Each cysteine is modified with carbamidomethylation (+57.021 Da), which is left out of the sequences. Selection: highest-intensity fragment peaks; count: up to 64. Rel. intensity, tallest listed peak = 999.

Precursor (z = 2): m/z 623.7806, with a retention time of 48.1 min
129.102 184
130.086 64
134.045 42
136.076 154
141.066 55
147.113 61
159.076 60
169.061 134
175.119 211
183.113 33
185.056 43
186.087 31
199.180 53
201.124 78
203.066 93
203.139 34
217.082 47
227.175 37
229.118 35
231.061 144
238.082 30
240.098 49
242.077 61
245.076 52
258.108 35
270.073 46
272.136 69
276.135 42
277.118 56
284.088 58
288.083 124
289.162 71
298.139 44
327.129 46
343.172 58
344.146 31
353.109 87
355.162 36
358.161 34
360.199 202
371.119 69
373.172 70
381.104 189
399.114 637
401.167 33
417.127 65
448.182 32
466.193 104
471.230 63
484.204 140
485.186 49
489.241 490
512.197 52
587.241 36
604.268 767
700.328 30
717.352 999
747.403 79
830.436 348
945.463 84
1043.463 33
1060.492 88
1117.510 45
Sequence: EGN[Deamidated]DILDEANR 99%
Modified residues: deamidation on N3
Elemental formula: C49H79N15O23
Backbone bonds with an ion: 10 of 10
Organism: Homo sapiens
Stretches of unproven order: none
Peaks accounted for: 717.352 [y6], 604.268 [y5], 399.114 [b4-H2O], 489.241 [y4], 830.436 [y7], 175.119 [y1], 360.199 [y3], 231.061 [int N[Deamidated]D], 169.061 [b2-H2O], 288.083 [int GN[Deamidated]D], 203.066 [int N[Deamidated]D-CO], 1060.492 [y9], 945.463 [y8], 201.124 [int DI-CO], 289.162 [y2], 272.136 [y2-NH3], 417.127 [b4], 471.230 [y4-H2O], 159.076 [a2], 284.088 [b3-H2O], 343.172 [y3-NH3], 199.180 [int IL-CO], 512.197 [b5-H2O], 245.076 [int DE], 217.082 [int DE-CO], 1117.510 [y10], 227.175 [int IL], 587.241 [y5-NH3], 229.118 [int DI], 358.161 [int LDE], 401.167 [int GN[Deamidated]DI], 1043.463 [y9-NH3], 344.146 [int N[Deamidated]DI], 186.087 [int AN], 700.328 [y6-NH3]

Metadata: The sample analysed here came from Homo sapiens. Conditions of this sample: clinical group: histologically normal; time: adult; material: heart; extract: basic reversed-phase peptide fractionation; method: basic reversed-phase fractionation, LTQ Orbitrap Elite; fraction: 11. The protein sample was treated with trypsin for digestion. Dissociation method: HCD.